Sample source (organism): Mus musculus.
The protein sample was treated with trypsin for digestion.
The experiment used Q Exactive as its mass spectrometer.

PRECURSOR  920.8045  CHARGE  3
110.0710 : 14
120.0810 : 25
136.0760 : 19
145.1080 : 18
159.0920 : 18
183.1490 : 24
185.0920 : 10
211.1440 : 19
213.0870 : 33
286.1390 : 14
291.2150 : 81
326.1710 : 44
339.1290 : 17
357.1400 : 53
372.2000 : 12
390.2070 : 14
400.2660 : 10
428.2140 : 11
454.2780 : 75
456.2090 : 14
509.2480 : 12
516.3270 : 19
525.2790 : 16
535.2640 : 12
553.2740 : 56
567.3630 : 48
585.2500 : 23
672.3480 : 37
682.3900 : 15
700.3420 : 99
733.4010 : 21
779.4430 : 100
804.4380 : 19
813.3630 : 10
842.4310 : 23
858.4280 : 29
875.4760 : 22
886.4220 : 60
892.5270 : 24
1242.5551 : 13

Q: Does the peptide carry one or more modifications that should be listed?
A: Yes. Modification(s): an iTRAQ 4-plex tag on the N-terminus and an iTRAQ 4-plex tag on K22.

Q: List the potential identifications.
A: (itraq4)-SGTYFWPGSDVEIDGILPDIYK(itraq4)
Confidence in the match: 0.99
Runners-up: n/a

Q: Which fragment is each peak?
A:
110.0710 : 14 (unassigned)
120.0810 : 25 (imm(F))
136.0760 : 19 (imm(Y))
145.1080 : 18 (cleaved tag)
159.0920 : 18 (imm(W))
183.1490 : 24 (internal LP-CO)
185.0920 : 10 (internal PD-CO)
211.1440 : 19 (internal LP)
213.0870 : 33 (internal PD)
286.1390 : 14 (internal IDG)
291.2150 : 81 (y1)
326.1710 : 44 (internal LPD)
339.1290 : 17 (unassigned)
357.1400 : 53 (internal PGSD)
372.2000 : 12 (b3-H2O)
390.2070 : 14 (b3)
400.2660 : 10 (unassigned)
428.2140 : 11 (unassigned)
454.2780 : 75 (y2)
456.2090 : 14 (internal PGSDV)
509.2480 : 12 (unassigned)
516.3270 : 19 (unassigned)
525.2790 : 16 (a4)
535.2640 : 12 (b4-H2O)
553.2740 : 56 (b4)
567.3630 : 48 (y3)
585.2500 : 23 (internal PGSDVE)
672.3480 : 37 (a5)
682.3900 : 15 (y4)
700.3420 : 99 (b5)
733.4010 : 21 (unassigned)
779.4430 : 100 (y5)
804.4380 : 19 (unassigned)
813.3630 : 10 (unassigned)
842.4310 : 23 (unassigned)
858.4280 : 29 (a6)
875.4760 : 22 (unassigned)
886.4220 : 60 (b6)
892.5270 : 24 (y6)
1242.5551 : 13 (b10)